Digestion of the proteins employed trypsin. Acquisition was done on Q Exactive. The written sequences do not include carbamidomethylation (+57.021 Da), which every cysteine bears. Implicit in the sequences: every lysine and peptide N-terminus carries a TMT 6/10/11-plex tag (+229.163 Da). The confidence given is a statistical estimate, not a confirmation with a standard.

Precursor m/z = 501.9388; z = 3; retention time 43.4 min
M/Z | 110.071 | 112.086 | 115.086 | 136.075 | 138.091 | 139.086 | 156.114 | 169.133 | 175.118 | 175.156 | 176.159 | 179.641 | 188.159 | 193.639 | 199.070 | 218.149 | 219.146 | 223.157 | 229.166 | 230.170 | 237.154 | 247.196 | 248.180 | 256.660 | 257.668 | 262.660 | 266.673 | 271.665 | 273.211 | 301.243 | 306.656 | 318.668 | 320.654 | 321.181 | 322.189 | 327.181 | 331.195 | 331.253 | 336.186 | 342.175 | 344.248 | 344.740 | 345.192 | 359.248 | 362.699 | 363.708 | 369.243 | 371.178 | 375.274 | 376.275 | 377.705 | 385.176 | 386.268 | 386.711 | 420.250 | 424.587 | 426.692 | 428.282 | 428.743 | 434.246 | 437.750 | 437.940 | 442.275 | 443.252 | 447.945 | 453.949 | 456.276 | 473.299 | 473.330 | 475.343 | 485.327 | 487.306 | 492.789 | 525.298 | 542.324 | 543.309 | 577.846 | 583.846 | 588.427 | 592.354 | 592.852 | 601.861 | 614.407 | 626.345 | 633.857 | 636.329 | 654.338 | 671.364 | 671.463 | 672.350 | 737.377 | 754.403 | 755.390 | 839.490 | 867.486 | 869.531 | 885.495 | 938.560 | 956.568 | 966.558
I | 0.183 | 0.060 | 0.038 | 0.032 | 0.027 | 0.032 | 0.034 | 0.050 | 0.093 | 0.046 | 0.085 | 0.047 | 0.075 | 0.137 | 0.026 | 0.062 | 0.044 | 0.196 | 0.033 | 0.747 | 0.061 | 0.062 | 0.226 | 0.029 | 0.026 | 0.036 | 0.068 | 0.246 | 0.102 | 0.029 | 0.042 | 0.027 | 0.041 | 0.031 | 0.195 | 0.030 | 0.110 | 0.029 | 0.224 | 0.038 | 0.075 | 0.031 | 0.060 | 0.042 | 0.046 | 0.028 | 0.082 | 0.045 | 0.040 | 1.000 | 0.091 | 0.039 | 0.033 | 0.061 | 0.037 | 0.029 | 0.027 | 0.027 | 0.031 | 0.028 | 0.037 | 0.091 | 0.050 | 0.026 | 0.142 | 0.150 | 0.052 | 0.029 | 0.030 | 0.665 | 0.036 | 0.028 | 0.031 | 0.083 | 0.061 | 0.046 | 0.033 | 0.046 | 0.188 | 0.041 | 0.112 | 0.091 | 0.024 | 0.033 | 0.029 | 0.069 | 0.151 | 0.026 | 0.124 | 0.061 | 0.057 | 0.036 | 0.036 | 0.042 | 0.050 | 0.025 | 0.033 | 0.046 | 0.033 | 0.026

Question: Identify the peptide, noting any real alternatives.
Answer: RSS[Phospho]EM[Oxidation]LVK - 99%

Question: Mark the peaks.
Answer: R-NH3 immonium = 112.086, b1 2+ = 193.639, whole tag = 230.170, b2 2+ = 237.154, b3-H3PO4 2+ = 271.665, b3 2+ = 320.654, b4-H3PO4 2+ = 336.186, y1-NH3 = 359.248, y1 = 376.275, b4 2+ = 385.176, b1 = 386.268, b2-NH3 = 456.276, b2 = 473.299, y2 = 475.343, b3-H3PO4 = 542.324, y3 = 588.427, b4-H3PO4 = 671.364, y4-CH4SO = 671.463

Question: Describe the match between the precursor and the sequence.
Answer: Calculated m/z: 501.9384; error: +0.8 ppm.

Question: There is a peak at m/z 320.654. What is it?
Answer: The peak at m/z 320.654 is b3 2+: the first 3 residues (RSS), charge 2+.